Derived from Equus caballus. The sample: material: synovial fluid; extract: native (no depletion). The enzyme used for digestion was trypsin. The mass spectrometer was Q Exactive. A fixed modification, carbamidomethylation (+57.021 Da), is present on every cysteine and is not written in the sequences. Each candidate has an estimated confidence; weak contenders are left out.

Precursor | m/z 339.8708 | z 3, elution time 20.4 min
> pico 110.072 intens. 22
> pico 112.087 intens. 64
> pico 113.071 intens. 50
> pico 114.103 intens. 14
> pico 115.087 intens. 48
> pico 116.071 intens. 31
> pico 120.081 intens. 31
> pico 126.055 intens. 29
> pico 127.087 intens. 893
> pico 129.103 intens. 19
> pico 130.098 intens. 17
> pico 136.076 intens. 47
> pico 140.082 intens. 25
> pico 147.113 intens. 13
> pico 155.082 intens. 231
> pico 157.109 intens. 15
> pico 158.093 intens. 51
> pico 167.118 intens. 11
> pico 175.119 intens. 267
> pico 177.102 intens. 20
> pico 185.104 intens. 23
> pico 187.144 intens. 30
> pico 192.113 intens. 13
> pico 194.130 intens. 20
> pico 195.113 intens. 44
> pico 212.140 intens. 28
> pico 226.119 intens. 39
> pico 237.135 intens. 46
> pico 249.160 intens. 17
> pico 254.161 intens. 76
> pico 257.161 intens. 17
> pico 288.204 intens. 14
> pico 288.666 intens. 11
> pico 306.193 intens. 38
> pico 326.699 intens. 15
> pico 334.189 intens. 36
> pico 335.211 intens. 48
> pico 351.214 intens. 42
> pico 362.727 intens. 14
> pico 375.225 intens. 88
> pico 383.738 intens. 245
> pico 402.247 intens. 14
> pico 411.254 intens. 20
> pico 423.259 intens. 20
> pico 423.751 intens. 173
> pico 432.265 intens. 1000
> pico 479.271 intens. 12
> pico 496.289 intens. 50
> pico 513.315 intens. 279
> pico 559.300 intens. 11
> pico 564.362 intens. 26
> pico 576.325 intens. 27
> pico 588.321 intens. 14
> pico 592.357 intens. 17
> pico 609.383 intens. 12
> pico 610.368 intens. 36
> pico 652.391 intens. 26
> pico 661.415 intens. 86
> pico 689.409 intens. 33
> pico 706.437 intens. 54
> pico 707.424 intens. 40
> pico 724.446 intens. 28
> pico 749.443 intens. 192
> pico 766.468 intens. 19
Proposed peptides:
* GPPPRPQLR: fairly confident, 90%
Molecular formula: C45H76N16O11
Monoisotopic mass: 1016.5879 Da
Precursor mass error: +2.6 ppm
Share of listed intensity explained: 80%
Neutral mass: 1016.591 Da
Interpreted peaks: immonium R-NH3 at 112.087 | a2 at 127.087 | b2 at 155.082 | y1-H2O at 157.109 | y1-NH3 at 158.093 | PP-CO internal at 167.118 | y1 at 175.119 | PP internal at 195.113 | PQ internal at 226.119 | PR internal at 254.161 | y4++ at 257.161 | y2 at 288.204 | y5-NH3++ at 326.699 | y5++ at 335.211 | PPR internal at 351.214 | y6-NH3++ at 375.225 | y6++ at 383.738 | y7-NH3++ at 423.751 | y7++ at 432.265 | PRPQ internal at 479.271 | y4-NH3 at 496.289 | y4 at 513.315 | PPRPQ internal at 576.325 | PRPQL internal at 592.357 | y5-NH3 at 652.391 | PPRPQL internal at 689.409 | y6-NH3 at 749.443 | y6 at 766.468